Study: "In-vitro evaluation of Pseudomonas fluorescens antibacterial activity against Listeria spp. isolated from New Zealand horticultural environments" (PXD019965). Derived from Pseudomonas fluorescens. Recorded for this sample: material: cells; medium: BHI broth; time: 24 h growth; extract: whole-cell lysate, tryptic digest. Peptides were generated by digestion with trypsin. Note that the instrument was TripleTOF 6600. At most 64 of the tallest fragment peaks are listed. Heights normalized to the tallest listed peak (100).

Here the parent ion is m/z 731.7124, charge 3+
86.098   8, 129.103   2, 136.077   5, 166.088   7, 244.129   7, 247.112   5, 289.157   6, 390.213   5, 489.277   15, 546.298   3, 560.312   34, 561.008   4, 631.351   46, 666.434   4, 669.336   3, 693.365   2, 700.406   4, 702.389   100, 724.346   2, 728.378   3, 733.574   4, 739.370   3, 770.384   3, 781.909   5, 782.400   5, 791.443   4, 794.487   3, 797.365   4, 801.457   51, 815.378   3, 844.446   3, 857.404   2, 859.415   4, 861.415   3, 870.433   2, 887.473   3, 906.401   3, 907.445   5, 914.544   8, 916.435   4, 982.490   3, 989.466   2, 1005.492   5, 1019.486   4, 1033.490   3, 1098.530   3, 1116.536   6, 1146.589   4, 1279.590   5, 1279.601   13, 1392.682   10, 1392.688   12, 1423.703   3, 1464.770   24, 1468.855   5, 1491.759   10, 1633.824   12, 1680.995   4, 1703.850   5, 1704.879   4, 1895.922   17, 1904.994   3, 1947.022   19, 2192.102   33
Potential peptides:
- VM(+15.99)PDRIETGTYLVAAAVTGGR [0.99]
Modifications: oxidation on M2
Calculated monoisotopic mass: 2192.1260 Da
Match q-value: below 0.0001
Taxon: Pseudomonas fluorescens
Precursor neutral mass: 2192.115 Da
Order not fixed by the main ion series: V1-M2, P3-I6, T8-T10, G19-R21
Fragment annotation:
immonium L/I 86.10
immonium Y 136.08
b2 247.11
y3 289.16
y4 390.21
y5 489.28
y6 560.31
y7 631.35
y8 702.39
b6 728.38
b14^2+ 781.91
y9 801.46
b7 857.40
y10 914.54
b10-H2O 1098.53
b10 1116.54
b11 1279.60
b12 1392.68
b13 1491.76
b15 1633.82
b16 1704.88
b18 1904.99
y19 1947.02